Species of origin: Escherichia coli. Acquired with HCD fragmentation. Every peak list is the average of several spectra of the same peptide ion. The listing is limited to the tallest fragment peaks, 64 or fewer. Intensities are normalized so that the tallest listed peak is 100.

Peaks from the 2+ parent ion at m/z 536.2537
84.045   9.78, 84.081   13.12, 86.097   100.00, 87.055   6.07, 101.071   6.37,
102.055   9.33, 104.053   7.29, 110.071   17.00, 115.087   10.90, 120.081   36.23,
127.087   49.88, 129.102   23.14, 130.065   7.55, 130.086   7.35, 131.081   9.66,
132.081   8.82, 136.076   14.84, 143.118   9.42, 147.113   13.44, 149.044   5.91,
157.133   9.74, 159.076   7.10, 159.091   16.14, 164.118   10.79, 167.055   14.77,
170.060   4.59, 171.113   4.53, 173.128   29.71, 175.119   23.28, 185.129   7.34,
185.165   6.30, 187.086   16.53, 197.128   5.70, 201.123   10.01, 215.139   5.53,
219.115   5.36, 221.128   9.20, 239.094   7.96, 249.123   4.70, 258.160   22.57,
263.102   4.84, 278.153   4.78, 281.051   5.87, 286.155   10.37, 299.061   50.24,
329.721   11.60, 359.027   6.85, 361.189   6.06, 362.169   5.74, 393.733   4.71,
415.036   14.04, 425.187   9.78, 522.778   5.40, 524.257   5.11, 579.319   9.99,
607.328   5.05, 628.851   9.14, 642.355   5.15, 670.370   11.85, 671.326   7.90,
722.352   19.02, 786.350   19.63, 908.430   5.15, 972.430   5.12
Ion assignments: y1 at 147.113; y2 at 278.153; y3 at 425.187; y4 at 524.257; y5 at 671.326; y6 at 786.350; y7 at 972.430; b2 at 286.155; y1-H2O at 129.102; y1-NH3 at 130.086; y3-CH4SO at 361.189; y5-CH4SO at 607.328; y6-CH4SO at 722.352; y7-CH4SO at 908.430; a2 at 258.160; immonium K-NH3 at 84.081; immonium M at 104.053; immonium F at 120.081; immonium W at 159.091
Likeliest peptide: VWDFVM[+15.9949]MK (confidence 90%); or VWDFVMM[+15.9949]K (confidence 5%)
Too few site-determining ions to place the modification firmly.
Molecular formula: C50H74N10O12S2; Monoisotopic mass: 1070.4929 Da; Organism: Escherichia coli; Order not fixed by the main ion series: none